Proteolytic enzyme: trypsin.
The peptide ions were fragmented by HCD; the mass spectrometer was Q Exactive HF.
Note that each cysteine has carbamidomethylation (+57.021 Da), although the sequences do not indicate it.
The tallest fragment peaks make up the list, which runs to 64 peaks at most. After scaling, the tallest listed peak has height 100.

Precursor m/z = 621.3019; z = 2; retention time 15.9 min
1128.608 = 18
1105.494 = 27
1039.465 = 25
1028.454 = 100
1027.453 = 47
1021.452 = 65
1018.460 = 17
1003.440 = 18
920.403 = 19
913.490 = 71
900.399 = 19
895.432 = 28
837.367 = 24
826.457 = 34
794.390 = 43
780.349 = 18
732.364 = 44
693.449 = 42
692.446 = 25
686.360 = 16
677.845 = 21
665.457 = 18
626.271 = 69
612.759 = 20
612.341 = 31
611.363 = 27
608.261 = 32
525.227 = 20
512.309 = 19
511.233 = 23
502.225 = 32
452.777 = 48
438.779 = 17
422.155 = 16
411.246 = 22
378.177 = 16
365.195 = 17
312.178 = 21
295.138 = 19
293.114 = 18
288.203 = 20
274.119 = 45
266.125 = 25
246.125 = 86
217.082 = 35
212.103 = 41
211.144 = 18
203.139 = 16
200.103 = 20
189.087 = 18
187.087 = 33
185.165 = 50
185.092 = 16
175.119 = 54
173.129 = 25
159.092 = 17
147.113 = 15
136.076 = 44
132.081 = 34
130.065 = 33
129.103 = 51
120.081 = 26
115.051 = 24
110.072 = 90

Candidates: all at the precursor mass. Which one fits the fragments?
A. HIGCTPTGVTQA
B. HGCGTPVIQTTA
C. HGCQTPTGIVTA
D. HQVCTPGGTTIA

D
Matches among the b and y ions: 0 for A, 0 for B, 0 for C and 8 for D.

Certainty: 0.99
Peak identities:
m/z 110.072: immonium H
m/z 203.139: y2
m/z 212.103: internal PGG
m/z 266.125: b2
m/z 365.195: b3
m/z 511.233: b10-H2O(2+)
m/z 525.227: b4
m/z 608.261: b5-H2O
m/z 626.271: b5
m/z 780.349: b7
m/z 837.367: b8
m/z 920.403: b9-H2O
m/z 1021.452: b10-H2O
m/z 1039.465: b10